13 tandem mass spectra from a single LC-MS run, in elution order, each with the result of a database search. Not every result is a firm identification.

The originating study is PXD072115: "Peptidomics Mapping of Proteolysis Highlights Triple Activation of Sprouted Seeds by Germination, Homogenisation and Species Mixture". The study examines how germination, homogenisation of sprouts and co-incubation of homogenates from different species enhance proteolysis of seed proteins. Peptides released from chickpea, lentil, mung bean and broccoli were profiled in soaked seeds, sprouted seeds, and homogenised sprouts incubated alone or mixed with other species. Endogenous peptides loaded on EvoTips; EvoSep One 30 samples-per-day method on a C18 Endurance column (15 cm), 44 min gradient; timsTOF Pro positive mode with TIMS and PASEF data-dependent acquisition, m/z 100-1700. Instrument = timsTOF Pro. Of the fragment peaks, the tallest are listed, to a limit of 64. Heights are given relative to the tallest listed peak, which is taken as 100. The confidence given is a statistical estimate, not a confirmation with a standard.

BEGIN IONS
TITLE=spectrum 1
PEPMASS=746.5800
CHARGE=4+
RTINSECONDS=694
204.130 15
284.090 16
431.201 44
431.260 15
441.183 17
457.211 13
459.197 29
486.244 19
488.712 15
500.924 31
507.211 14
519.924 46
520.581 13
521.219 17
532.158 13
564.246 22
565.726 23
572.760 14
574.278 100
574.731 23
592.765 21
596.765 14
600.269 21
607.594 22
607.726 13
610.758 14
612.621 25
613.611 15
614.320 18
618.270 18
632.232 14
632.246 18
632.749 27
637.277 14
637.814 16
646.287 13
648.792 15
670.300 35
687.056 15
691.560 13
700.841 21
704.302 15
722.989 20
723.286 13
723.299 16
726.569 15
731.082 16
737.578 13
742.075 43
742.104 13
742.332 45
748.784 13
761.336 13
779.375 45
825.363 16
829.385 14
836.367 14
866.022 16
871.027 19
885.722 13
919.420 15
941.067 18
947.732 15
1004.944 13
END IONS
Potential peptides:
- YGTHTGSGGGTGDDYGTHNTRGGGGMTGAVGK (highly likely)
Fragment assignments: 431.26 is y5 | 500.92 is y16+++ | 779.38 is y17++ | 519.92 is y17+++ | 574.28 is y18+++ | 612.62 is y19+++ | 691.56 is y30++++ | 459.20 is b4 | 704.30 is b7 | 761.34 is b8 | 488.71 is b11++ | 574.73 is b13++ | 632.25 is b14++ | 441.18 is b4-H2O | 565.73 is b13-H2O++ | 431.20 is a4 | 742.08 is precursor-H2O++++ | 742.33 is precursor-NH3++++ | 632.75 is b14++ isotope

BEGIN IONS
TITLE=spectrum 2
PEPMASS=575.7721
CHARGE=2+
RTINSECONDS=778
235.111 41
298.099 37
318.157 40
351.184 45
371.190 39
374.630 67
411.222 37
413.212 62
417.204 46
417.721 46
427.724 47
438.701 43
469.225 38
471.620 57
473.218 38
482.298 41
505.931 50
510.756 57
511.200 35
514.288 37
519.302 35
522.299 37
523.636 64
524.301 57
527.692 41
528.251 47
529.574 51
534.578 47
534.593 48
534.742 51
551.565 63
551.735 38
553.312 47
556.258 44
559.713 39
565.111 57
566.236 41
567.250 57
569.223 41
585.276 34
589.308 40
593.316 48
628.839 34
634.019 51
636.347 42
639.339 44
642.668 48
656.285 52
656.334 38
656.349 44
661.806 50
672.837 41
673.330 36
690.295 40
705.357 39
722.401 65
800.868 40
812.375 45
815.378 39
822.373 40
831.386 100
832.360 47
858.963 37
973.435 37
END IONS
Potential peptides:
- TEEKTNQMIG (less likely)
Fragment assignments: 831.39 is b7 | 567.25 is precursor-NH3++

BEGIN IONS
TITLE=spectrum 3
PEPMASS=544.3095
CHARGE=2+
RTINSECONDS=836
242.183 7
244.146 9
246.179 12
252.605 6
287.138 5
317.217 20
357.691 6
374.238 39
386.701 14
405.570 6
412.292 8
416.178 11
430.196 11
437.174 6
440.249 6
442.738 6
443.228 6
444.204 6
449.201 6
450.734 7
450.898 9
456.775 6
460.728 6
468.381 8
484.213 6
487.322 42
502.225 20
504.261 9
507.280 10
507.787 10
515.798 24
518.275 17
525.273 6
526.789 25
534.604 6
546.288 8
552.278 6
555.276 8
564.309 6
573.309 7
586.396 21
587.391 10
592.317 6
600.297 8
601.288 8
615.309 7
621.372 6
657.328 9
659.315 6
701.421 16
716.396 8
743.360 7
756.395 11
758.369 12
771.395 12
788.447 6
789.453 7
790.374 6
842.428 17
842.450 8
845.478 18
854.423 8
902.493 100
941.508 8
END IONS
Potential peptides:
- GKGGSDVLGAVK (almost certain)
Fragment assignments: 246.18 is y2 | 317.22 is y3 | 374.24 is y4 | 487.32 is y5 | 586.40 is y6 | 701.42 is y7 | 788.45 is y8 | 845.48 is y9 | 902.49 is y10 | 515.80 is y11++ | 502.23 is b6 | 601.29 is b7 | 357.69 is b8++ | 771.40 is b9 | 842.43 is b10 | 941.51 is b11 | 442.74 is y10-H2O++ | 507.28 is y11-NH3++ | 484.21 is b6-H2O

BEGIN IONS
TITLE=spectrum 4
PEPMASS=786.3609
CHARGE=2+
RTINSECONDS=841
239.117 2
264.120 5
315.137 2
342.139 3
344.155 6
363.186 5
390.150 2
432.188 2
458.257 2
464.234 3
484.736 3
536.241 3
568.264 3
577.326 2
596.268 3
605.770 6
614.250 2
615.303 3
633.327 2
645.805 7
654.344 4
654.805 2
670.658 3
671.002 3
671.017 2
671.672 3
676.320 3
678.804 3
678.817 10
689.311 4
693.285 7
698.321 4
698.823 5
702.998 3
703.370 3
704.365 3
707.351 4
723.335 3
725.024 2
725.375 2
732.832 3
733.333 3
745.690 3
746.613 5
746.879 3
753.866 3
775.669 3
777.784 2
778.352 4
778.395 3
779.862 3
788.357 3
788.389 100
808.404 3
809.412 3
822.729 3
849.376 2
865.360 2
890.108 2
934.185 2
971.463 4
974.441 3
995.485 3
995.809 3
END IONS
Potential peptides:
- SQQGYEATKDTVSSA (almost certain)
Fragment assignments: 264.12 is y3 | 363.19 is y4 | 464.23 is y5 | 707.35 is y7 | 808.40 is y8 | 678.82 is y13++ | 344.16 is b3 | 693.29 is b6 | 865.36 is b8 | 654.81 is b12++ | 698.32 is b13++ | 596.27 is b11-H2O++ | 645.81 is b12-H2O++ | 689.31 is b13-H2O++ | 732.83 is b14-H2O++ | 698.82 is b13++ isotope | 733.33 is b14-H2O++ isotope

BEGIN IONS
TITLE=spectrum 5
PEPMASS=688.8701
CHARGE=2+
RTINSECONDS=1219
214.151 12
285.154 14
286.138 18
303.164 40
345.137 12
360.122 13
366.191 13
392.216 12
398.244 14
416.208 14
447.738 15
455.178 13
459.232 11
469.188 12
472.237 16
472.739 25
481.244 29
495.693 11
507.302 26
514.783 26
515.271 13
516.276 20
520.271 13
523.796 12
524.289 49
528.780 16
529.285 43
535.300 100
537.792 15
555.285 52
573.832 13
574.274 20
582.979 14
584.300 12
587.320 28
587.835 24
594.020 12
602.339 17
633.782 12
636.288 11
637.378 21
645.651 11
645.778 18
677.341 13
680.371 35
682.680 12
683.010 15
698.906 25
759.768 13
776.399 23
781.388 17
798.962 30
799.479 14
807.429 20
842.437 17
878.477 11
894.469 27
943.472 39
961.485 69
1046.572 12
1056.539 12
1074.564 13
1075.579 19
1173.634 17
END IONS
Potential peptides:
- GQVLHPNGGTIVNA (highly likely)
Fragment assignments: 303.16 is y3 | 842.44 is y9 | 285.15 is b3 | 398.24 is b4 | 535.30 is b5 | 961.49 is b10 | 481.24 is b10++ | 1074.56 is b11 | 537.79 is b11++ | 1173.63 is b12 | 587.32 is b12++ | 286.14 is y3-NH3 | 943.47 is b10-H2O | 472.24 is b10-H2O++ | 472.74 is b10-NH3++ | 1056.54 is b11-H2O | 528.78 is b11-H2O++ | 507.30 is a5 | 1046.57 is a11

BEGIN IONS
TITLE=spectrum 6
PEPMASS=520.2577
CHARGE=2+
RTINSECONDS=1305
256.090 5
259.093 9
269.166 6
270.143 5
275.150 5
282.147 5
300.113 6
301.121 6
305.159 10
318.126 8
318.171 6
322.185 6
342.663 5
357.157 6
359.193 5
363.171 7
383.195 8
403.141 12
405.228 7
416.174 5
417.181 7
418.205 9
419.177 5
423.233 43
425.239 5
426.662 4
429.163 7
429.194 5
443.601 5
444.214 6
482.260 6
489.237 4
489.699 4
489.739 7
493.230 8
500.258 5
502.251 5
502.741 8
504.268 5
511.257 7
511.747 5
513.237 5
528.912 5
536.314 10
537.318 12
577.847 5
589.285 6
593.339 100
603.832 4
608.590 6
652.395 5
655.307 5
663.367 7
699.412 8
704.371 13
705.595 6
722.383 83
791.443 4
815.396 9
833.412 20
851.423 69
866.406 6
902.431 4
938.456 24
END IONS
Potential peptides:
- TSEEGLTFR (almost certain)
Fragment assignments: 322.19 is y2 | 423.23 is y3 | 536.31 is y4 | 593.34 is y5 | 722.38 is y6 | 851.42 is y7 | 938.46 is y8 | 318.13 is b3 | 305.16 is y2-NH3 | 405.23 is y3-H2O | 704.37 is y6-H2O | 833.41 is y7-H2O | 429.16 is b4-H2O | 511.26 is precursor-H2O++ | 511.75 is precursor-NH3++ | 259.09 is internal EE | 403.14 is internal SEEG | 429.19 is internal EEGL

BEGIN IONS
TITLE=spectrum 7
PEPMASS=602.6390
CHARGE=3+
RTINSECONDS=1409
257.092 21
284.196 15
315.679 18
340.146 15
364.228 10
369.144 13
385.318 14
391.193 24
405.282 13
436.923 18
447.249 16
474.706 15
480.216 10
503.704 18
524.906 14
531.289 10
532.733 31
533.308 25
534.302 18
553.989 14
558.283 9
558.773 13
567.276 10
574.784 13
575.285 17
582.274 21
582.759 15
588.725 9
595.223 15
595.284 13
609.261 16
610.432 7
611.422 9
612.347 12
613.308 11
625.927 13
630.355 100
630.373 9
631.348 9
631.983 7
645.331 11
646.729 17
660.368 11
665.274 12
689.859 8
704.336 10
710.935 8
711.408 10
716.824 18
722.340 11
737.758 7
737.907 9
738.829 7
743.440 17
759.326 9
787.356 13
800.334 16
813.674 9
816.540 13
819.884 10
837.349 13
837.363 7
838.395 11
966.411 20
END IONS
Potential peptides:
- EVELNHDEPLPSATRV (highly likely)
Fragment assignments: 533.31 is y5 | 630.36 is y6 | 315.68 is y6++ | 743.44 is y7 | 722.34 is b6 | 837.36 is b7 | 966.41 is b8 | 612.35 is y6-H2O | 340.15 is b3-H2O | 567.28 is b5-H2O | 704.34 is b6-H2O | 474.71 is b8-H2O++ | 480.22 is internal LNHD

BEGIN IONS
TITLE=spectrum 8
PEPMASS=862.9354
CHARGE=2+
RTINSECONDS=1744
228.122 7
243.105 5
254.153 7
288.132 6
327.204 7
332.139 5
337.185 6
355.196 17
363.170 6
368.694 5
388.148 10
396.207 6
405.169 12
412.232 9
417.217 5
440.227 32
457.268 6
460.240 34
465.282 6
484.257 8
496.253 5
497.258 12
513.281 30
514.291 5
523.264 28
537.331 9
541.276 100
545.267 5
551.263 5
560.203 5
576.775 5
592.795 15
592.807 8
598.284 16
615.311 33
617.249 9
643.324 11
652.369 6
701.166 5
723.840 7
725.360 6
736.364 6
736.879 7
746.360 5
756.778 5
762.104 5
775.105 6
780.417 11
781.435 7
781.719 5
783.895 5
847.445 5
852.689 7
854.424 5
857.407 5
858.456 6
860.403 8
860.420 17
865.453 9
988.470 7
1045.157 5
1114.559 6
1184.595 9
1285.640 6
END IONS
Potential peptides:
- GPVWTPVQPATMPSEK (highly likely)
Fragment assignments: 460.24 is y4 | 860.42 is y8 | 988.47 is y9 | 1184.60 is y11 | 592.81 is y11++ | 1285.64 is y12 | 643.32 is y12++ | 736.36 is y13++ | 254.15 is b3 | 440.23 is b4 | 541.28 is b5 | 865.45 is b8 | 523.26 is b5-H2O | 847.45 is b8-H2O | 412.23 is a4 | 513.28 is a5 | 854.42 is precursor-NH3++ | 288.13 is internal WT | 484.26 is internal PVWT

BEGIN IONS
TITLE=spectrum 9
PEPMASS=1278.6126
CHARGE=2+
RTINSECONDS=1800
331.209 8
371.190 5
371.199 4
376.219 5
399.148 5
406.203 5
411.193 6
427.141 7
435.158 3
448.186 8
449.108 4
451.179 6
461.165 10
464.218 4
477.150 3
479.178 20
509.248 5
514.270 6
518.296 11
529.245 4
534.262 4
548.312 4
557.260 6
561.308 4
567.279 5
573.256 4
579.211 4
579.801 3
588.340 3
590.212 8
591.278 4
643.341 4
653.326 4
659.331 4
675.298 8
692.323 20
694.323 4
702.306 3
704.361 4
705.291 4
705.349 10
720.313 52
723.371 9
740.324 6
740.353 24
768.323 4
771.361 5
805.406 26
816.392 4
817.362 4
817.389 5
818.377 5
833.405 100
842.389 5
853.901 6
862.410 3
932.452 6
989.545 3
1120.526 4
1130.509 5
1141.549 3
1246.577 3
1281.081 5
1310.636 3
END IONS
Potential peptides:
- LQEGEYIPTSEGIGENVSNYTQK (highly likely)
Fragment assignments: 376.22 is y3 | 653.33 is y5 | 740.35 is y6 | 862.41 is y16++ | 371.19 is b3 | 557.26 is b5 | 720.31 is b6 | 833.41 is b7 | 853.90 is y16-NH3++ | 411.19 is b4-NH3 | 702.31 is b6-H2O | 816.39 is b7-NH3 | 692.32 is a6 | 805.41 is a7 | 479.18 is internal EGEY

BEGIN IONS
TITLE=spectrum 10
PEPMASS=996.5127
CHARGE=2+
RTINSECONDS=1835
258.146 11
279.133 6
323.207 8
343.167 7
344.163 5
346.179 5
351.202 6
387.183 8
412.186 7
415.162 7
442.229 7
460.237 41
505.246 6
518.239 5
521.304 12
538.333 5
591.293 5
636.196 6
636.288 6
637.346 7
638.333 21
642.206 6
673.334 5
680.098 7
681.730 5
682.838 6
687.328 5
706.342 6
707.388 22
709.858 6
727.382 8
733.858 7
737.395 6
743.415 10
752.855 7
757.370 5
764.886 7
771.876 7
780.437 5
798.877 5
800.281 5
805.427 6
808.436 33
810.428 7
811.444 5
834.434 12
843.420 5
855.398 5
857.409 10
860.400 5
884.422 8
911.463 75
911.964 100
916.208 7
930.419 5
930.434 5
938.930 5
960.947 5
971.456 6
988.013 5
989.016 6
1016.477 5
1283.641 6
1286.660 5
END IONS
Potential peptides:
- VAPGPVWTPVQPATMPSEK (highly likely)
Fragment assignments: 460.24 is y4 | 834.43 is y15++ | 911.46 is y17++ | 521.30 is b6 | 707.39 is b7 | 808.44 is b8 | 258.15 is y2-H2O | 442.23 is y4-H2O | 971.46 is y9-NH3 | 780.44 is a8 | 988.01 is precursor-NH3++ | 351.20 is internal PGPV | 638.33 is internal PGPVWT | 911.96 is y17++ isotope

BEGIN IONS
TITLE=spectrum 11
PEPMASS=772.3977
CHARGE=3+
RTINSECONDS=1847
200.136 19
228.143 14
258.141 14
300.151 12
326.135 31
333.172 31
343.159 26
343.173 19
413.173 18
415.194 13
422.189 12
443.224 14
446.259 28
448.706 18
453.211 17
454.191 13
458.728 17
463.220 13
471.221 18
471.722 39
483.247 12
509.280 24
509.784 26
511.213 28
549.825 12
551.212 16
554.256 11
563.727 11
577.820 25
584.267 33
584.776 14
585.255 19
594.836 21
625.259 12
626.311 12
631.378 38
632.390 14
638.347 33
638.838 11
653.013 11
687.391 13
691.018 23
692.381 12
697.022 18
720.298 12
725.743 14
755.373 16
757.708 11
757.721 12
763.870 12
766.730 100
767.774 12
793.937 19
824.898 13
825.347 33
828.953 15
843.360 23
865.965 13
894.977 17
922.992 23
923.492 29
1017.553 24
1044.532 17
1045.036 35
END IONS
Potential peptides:
- QVDQGGGSNVVSGIGETVGKLGEK (highly likely)
Fragment assignments: 333.17 is y3 | 446.26 is y4 | 631.38 is y6 | 1017.55 is y10 | 509.28 is y10++ | 687.39 is y14++ | 793.94 is y16++ | 865.97 is y18++ | 922.99 is y20++ | 1044.53 is y22++ | 343.16 is b3 | 471.22 is b4 | 585.26 is b6 | 843.36 is b9 | 258.14 is y2-H2O | 828.95 is y17-NH3++ | 326.14 is b3-NH3 | 453.21 is b4-H2O | 454.19 is b4-NH3 | 511.21 is b5-NH3 | 625.26 is b7-NH3 | 825.35 is b9-H2O | 200.14 is a2 | 443.22 is a4 | 766.73 is precursor-NH3+++ | 509.78 is y10++ isotope | 923.49 is y20++ isotope | 1045.04 is y22++ isotope

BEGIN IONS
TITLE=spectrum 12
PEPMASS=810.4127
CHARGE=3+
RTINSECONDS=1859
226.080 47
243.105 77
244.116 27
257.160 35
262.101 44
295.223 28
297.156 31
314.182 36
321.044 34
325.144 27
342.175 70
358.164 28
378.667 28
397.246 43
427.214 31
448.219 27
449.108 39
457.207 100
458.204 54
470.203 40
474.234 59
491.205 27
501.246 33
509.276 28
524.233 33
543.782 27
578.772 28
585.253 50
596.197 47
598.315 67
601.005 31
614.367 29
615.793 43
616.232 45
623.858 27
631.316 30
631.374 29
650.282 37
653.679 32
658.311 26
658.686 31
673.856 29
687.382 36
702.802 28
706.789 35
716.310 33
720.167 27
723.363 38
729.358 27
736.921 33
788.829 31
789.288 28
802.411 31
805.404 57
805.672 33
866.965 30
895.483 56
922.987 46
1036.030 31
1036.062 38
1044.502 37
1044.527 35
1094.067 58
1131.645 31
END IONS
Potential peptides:
- NQVDQGGGSNVVSGIGETVGKLGEK (highly likely)
Fragment assignments: 631.37 is y6 | 509.28 is y10++ | 687.38 is y14++ | 736.92 is y15++ | 922.99 is y20++ | 1044.53 is y22++ | 1094.07 is y23++ | 243.11 is b2 | 342.18 is b3 | 457.21 is b4 | 585.25 is b5 | 1036.03 is y22-NH3++ | 226.08 is b2-NH3 | 325.14 is b3-NH3 | 314.18 is a3

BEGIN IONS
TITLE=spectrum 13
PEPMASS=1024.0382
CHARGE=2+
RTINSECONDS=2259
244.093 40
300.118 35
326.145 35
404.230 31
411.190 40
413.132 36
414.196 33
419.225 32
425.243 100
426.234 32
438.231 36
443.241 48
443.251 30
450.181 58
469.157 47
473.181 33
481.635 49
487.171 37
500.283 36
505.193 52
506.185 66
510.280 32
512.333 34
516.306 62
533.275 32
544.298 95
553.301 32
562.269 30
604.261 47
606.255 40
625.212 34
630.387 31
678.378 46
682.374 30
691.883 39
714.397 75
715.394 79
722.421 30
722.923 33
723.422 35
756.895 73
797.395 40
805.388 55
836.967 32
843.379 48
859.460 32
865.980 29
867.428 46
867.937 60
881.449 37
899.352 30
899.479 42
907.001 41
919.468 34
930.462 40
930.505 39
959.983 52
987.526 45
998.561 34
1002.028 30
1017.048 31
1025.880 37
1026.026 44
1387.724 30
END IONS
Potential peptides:
- VITETLGGQVLGKFVENADG (highly likely)
Fragment assignments: 505.19 is y5 | 604.26 is y6 | 867.43 is y17++ | 443.25 is b4 | 544.30 is b5 | 714.40 is b7 | 899.48 is b9 | 998.56 is b10 | 722.42 is b14++ | 244.09 is y3-H2O | 487.17 is y5-H2O | 425.24 is b4-H2O | 516.31 is a5 | 414.20 is internal VENA | 722.92 is b14++ isotope | 723.42 is b14++ 2nd isotope | 867.94 is y17++ isotope